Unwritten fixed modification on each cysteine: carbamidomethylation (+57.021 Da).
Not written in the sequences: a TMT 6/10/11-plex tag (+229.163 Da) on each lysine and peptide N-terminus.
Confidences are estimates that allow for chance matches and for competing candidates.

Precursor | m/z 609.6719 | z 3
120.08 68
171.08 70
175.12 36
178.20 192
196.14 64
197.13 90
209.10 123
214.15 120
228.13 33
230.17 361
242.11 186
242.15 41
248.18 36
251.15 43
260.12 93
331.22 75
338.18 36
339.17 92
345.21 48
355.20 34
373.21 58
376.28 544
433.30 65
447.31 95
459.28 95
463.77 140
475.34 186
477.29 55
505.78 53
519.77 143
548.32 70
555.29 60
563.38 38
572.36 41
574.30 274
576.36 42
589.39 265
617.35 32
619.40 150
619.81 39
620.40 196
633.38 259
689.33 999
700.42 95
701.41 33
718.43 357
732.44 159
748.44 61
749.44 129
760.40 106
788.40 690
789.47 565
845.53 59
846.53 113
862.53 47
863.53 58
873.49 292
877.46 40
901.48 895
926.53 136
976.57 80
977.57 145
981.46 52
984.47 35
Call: TQN(deam)DVLHAENVK
Certainty: very high, 98%
PTMs: deamidation on N3
Formula: C73[13C]8H133N19[15N]2O26
Theoretical neutral mass: 1825.9940 Da
Error: -0.1 ppm
Intensity explained: 66%
Cleavages seen: 11 of 11
From protein: Radixin (Rdx, P26043)
Order not shown by the fragments: none
Interpreted peaks:
376.28 → y1
475.34 → y2
589.39 → y3
718.43 → y4
789.47 → y5
926.53 → y6
463.77 → y6^2+
331.22 → b1
459.28 → b2
574.30 → b3
689.33 → b4
788.40 → b5
901.48 → b6
519.77 → b7^2+
555.29 → b8^2+
619.81 → b9^2+
572.36 → y3-NH3
700.42 → y4-H2O
701.41 → y4-NH3
760.40 → a5
873.49 → a6
209.10 → int(HA)
251.15 → int(LH)
230.17 → intact tag

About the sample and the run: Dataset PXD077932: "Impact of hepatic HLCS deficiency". Sample source (organism): Mus musculus. Conditions of this sample: run type: fraction series; material: liver; genotype: Hlcs floxed; time: 24 h fasted; tmt mix: eGFP-injected control and iCre-injected Hlcs liver knockout; fraction: 19. Proteins were subjected to digestion with trypsin. Instrument and fragmentation method: Orbitrap Fusion Lumos, HCD.